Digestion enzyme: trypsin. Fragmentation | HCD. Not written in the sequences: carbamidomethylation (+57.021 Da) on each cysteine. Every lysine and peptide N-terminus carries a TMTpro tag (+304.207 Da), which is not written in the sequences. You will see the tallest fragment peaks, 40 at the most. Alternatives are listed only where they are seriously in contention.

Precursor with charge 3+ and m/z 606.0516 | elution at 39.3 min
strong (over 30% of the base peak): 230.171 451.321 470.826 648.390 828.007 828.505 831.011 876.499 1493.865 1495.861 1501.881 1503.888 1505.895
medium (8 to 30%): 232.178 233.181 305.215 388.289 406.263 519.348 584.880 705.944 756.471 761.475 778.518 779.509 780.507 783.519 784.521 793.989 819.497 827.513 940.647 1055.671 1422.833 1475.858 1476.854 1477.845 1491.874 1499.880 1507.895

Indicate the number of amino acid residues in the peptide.
8 amino acid residues.

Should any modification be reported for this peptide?
No reportable modification.

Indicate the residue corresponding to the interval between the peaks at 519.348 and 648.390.
The observed gap, 129.042, agrees with the residue mass of glutamate (E), 129.043.

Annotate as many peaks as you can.
451.321 is y1 +K, 940.647 is y3 +GK, 470.826 is y3(2+), 1055.671 is y4 +D, 584.880 is y5(2+) +L, 705.944 is y7(2+) +IE, 406.263 is b1 +T, 519.348 is b2 +I, 648.390 is b3 +E, 761.475 is b4 +L, 876.499 is b5 +D, 305.215 is tag ion

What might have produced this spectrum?
TIELDGKK (prob. 99%)

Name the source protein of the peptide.
Ras-related protein Rab-8B (RAB8B, Q92930), residues 49 to 56.